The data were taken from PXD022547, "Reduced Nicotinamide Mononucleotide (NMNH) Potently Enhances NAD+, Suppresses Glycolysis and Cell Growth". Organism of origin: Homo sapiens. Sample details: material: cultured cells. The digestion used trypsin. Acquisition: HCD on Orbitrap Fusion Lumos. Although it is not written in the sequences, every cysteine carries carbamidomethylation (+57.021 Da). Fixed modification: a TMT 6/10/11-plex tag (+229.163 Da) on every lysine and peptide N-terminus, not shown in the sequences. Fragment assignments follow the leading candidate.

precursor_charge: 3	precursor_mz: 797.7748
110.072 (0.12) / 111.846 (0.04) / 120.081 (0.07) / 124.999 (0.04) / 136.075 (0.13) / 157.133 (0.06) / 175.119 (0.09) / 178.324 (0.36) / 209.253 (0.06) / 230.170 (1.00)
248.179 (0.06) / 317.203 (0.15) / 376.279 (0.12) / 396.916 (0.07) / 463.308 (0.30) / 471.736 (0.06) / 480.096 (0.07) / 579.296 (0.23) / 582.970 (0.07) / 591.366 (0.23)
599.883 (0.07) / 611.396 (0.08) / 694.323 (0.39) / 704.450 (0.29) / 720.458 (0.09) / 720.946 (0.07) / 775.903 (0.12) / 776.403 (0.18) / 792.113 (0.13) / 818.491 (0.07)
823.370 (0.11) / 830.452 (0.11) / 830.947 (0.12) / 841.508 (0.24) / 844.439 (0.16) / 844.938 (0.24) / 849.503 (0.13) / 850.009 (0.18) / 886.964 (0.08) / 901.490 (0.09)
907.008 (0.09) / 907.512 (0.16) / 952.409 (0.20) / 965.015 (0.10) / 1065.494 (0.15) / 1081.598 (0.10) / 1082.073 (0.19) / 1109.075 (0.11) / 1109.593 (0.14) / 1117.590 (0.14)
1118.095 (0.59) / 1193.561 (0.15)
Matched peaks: [(376.279, "y1"), (463.308, "y2"), (591.366, "y3"), (704.450, "y4"), (841.508, "y5"), (599.883, "y6++"), (720.458, "y8++"), (849.503, "y10++"), (907.008, "y11++"), (317.203, "b1"), (579.296, "b3"), (694.323, "b4"), (823.370, "b5"), (952.409, "b6"), (1065.494, "b7"), (1193.561, "b8"), (775.903, "b9++"), (844.439, "b10++"), (965.015, "b12++"), (110.072, "Imm-H"), (120.081, "Imm-F"), (230.170, "intact tag"), (776.403, "b9++ isotope"), (844.938, "b10++ isotope"), (850.009, "y10++ isotope"), (907.512, "y11++ isotope")]
Assignment: SFDDEEIQKHLQSK 0.99
Modified residues: only the fixed ones
Formula: C97[13C]12H174N23[15N]3O33
Monoisotopic mass: 2390.3050 Da
Share of listed intensity explained: 63%
Bonds covered: 12 of 13
Protein: A-kinase anchor protein 8 (AKAP8, O43823)
Species: Homo sapiens
Measured neutral mass: 2390.303 Da
Order not shown by the fragments: F2-D3